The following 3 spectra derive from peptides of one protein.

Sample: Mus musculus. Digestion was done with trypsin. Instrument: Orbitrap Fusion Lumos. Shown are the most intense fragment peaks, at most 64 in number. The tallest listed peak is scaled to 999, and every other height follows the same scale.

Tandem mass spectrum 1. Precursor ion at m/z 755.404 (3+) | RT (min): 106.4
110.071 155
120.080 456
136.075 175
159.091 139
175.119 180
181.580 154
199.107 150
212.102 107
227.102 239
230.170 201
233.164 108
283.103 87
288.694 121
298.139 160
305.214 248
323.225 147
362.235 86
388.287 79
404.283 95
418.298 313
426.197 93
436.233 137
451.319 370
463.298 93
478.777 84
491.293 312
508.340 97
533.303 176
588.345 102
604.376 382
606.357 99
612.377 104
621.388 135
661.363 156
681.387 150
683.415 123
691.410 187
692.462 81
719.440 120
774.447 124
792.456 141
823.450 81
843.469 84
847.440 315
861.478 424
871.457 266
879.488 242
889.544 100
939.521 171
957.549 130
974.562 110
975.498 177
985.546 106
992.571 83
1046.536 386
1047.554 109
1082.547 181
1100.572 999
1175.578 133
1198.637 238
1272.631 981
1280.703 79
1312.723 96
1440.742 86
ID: (tmtpro)-WLSTSIPEAQWQSSLAR
Chance of being right: 99%
Interpreted peaks:
m/z 175.119: y1
m/z 533.303: y5
m/z 661.363: y6
m/z 847.440: y7
m/z 975.498: y8
m/z 1046.536: y9
m/z 1175.578: y10
m/z 1272.631: y11
m/z 491.293: b1
m/z 604.376: b2
m/z 691.410: b3
m/z 792.456: b4
m/z 879.488: b5
m/z 992.571: b6
m/z 774.447: b4-H2O
m/z 861.478: b5-H2O
m/z 974.562: b6-H2O
m/z 463.298: a1
m/z 298.139: internal PEA
m/z 426.197: internal PEAQ
m/z 159.091: immonium W
m/z 305.214: cleaved tag

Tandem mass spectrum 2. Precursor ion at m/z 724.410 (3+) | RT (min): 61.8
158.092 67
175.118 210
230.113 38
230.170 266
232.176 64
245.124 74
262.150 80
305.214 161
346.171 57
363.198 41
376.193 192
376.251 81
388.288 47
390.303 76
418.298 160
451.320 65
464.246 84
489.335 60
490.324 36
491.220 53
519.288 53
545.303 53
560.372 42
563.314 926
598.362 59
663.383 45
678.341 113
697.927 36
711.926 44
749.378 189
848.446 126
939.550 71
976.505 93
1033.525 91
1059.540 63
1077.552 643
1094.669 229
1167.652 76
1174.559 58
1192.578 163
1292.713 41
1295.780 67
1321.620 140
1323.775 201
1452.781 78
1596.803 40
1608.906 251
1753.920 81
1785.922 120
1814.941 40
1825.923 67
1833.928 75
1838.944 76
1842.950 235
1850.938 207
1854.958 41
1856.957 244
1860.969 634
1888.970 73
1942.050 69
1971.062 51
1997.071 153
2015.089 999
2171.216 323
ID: (tmtpro)-LK(tmtpro)EDTQVADVTTSR
Chance of being right: 99%
Interpreted peaks:
m/z 175.118: y1
m/z 262.150: y2
m/z 363.198: y3
m/z 464.246: y4
m/z 563.314: y5
m/z 678.341: y6
m/z 749.378: y7
m/z 848.446: y8
m/z 976.505: y9
m/z 1077.552: y10
m/z 1192.578: y11
m/z 1321.620: y12
m/z 1753.920: y13
m/z 418.298: b1
m/z 490.324: b3^2+
m/z 1094.669: b4
m/z 598.362: b5^2+
m/z 1323.775: b6
m/z 711.926: b7^2+
m/z 1608.906: b9
m/z 158.092: y1-NH3
m/z 245.124: y2-NH3
m/z 346.171: y3-NH3
m/z 545.303: y5-H2O
m/z 1059.540: y10-H2O
m/z 1174.559: y11-H2O
m/z 390.303: a1
m/z 1295.780: a6
m/z 2171.216: parent
m/z 230.113: internal TQ
m/z 305.214: cleaved tag

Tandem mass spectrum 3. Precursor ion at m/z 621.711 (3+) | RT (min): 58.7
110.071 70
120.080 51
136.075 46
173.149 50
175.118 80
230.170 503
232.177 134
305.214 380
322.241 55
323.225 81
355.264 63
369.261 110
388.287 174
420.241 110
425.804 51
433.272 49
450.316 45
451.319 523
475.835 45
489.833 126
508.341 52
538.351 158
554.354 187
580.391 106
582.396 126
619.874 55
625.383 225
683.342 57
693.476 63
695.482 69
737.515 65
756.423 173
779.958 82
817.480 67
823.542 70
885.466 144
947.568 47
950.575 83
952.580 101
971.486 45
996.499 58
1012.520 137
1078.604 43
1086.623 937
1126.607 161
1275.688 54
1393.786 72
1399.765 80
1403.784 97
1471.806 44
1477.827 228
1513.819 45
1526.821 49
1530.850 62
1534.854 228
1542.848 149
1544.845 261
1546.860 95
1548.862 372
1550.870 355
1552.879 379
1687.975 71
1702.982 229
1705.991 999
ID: (tmtpro)-K(tmtpro)LQEMSSK(tmtpro)
Chance of being right: 99%
Interpreted peaks:
m/z 451.319: y1
m/z 538.351: y2
m/z 625.383: y3
m/z 756.423: y4
m/z 885.466: y5
m/z 1126.607: y7
m/z 737.515: b1
m/z 369.261: b1^2+
m/z 425.804: b2^2+
m/z 489.833: b3^2+
m/z 554.354: b4^2+
m/z 619.874: b5^2+
m/z 996.499: y6-NH3
m/z 305.214: cleaved tag

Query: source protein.
Fatty acid synthase (Fasn, P19096).